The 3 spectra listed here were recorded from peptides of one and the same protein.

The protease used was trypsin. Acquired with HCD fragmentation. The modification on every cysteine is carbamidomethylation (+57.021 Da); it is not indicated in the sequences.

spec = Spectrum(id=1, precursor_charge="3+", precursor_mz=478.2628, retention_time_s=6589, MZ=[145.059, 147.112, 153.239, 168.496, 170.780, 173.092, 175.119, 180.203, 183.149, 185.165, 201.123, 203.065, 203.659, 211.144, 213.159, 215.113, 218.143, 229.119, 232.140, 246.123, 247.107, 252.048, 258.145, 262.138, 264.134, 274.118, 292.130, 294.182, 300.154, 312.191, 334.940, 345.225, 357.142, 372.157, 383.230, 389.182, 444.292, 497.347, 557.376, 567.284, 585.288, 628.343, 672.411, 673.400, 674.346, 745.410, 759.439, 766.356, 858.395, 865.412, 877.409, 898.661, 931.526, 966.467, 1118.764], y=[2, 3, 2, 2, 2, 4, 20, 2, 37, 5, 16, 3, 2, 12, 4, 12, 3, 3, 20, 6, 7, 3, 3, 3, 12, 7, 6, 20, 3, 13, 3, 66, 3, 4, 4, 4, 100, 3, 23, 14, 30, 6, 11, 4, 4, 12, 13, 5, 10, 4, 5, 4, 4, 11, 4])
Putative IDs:
1. QYPITASDIVIGR: 0.99
Identified fragments: 444.292 [y4]; 345.225 [y3]; 183.149 [internal-PI-CO]; 585.288 [internal-PITASD]; 557.376 [y5]; 232.140 [y2]; 175.119 [y1]; 294.182 [internal-PIT-H2O]; 201.123 [internal-DI-CO]; 759.439 [y7]; 312.191 [internal-PIT]; 264.134 [a2]; 215.113 [y2-NH3]; 211.144 [internal-PI]; 672.411 [y6]; 858.395 [b8-H2O]; 274.118 [b2-H2O]; 292.130 [b2]; 185.165 [internal-IV-CO]; 389.182 [b3]; 372.157 [b3-NH3]; 213.159 [internal-IV]; 173.092 [internal-TA]; 383.230 [internal-PITA]; 931.526 [y9]; 674.346 [b6]; 229.119 [internal-DI]; 203.065 [internal-SD]

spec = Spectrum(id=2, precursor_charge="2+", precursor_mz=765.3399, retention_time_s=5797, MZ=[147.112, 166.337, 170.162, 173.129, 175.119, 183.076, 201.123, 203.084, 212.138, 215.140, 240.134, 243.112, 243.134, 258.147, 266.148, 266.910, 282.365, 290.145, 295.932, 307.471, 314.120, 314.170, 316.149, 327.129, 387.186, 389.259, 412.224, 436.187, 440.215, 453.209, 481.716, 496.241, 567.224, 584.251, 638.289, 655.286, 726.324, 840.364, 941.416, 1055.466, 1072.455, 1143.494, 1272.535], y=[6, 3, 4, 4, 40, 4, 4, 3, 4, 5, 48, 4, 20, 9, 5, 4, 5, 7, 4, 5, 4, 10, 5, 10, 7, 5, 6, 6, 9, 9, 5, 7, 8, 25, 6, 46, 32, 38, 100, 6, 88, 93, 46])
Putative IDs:
1. GSIEAMTNAAMYDR: 0.99
Identified fragments: 941.416 [y8]; 1143.494 [y10]; 1072.455 [y9]; 240.134 [b3-H2O]; 1272.535 [y11]; 655.286 [y5]; 175.119 [y1]; 840.364 [y7]; 726.324 [y6]; 584.251 [y4]; 243.134 [internal-IE]; 314.170 [internal-IEA]; 440.215 [b5-H2O]; 258.147 [b3]; 453.209 [y3]; 567.224 [y4-NH3]; 290.145 [y2]; 387.186 [b4]; 436.187 [y3-NH3]; 215.140 [internal-IE-CO]; 201.123 [internal-SI]; 173.129 [internal-SI-CO]; 203.084 [internal-AM]

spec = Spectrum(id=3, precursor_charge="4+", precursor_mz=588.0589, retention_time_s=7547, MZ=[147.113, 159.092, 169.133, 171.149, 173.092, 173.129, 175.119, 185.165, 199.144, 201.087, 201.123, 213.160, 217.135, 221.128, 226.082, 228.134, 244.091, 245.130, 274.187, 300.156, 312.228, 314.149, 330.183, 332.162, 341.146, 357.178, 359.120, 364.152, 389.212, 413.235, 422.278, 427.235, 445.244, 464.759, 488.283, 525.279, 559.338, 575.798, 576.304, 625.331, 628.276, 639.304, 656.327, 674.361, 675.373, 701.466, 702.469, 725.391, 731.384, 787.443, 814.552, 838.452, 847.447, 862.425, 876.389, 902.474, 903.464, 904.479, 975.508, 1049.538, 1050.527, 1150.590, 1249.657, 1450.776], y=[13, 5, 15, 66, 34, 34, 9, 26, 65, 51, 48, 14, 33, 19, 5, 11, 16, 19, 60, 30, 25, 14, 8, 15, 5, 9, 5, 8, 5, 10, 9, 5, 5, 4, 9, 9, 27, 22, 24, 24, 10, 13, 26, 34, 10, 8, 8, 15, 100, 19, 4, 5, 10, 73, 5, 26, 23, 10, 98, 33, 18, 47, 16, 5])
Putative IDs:
1. AEVLNEPFSLVTFDIDHFKK: 0.99
Identified fragments: 201.087 [b2]; 1150.590 [y9]; 173.092 [a2]; 674.361 [y5]; 1049.538 [y8]; 300.156 [b3]; 559.338 [y4]; 656.327 [b6]; 902.474 [y7]; 576.304 [y9++ isotope]; 625.331 [y10++]; 903.464 [y15-NH3++]; 575.798 [y9++]; 787.443 [y6]; 1249.657 [y10]; 725.391 [y12++]; 332.162 [internal-PFS]; 314.149 [internal-PFS-H2O]; 639.304 [b6-NH3]; 147.113 [y1]; 413.235 [b4]; 847.447 [y14++]; 422.278 [y3]; 357.178 [internal-LNE]; 525.279 [y8++]; 364.152 [internal-TFD]; 341.146 [internal-NEP]; 445.244 [internal-PFSL]; 838.452 [y14-H2O++]

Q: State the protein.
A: diguanylate cyclase (B9G79_14755, A0A1Z3NB86, Bdellovibrio bacteriovorus).

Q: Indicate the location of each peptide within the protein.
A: QYPITASDIVIGR (49-61), GSIEAMTNAAMYDR (133-146), AEVLNEPFSLVTFDIDHFKK (172-191).

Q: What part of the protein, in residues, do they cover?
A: Coverage = 47/310 residues = 15%.